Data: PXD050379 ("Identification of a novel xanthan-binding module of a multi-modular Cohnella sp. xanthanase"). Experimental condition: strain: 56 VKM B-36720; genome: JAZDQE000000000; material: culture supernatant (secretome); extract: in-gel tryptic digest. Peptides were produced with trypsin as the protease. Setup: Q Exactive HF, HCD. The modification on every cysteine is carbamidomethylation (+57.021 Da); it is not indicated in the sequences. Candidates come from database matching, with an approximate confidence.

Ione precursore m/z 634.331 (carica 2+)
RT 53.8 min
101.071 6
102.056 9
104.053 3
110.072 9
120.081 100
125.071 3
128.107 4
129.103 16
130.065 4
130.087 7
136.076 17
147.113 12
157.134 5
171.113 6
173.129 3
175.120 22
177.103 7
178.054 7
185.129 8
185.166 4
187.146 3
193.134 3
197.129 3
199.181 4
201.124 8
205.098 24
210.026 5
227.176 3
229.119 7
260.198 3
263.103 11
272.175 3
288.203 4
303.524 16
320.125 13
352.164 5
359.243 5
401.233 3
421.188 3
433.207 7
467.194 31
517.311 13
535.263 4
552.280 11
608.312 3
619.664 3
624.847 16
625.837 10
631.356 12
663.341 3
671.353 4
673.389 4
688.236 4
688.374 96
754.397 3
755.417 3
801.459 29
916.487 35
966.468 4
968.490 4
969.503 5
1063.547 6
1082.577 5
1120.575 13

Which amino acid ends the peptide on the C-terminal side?
The residue is arginine (R).

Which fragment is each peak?
y1	175.120
y2	288.203
y3	359.243
y5	517.311
y6	631.356
y7	688.374
y8	801.459
y8^2+	401.233
y9	916.487
y10	1063.547
y11	1120.575
b2	205.098
b3	352.164
b4	467.194
y7-NH3	671.353
y11-NH3^2+	552.280
a2	177.103
internal-AL-CO	157.134
internal-IG	171.113
internal-AL	185.129
internal-DI-CO	201.124
internal-DI	229.119
internal-FD	263.103
internal-GFD	320.125
internal-GFDI	433.207
imm. F	120.081

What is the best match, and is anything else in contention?
- FGFDIGNGTALR (0.99)

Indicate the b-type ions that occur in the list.
b2, b3 and b4.

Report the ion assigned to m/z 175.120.
m/z 175.120 represents y1, namely the last residue (R), charge 1+.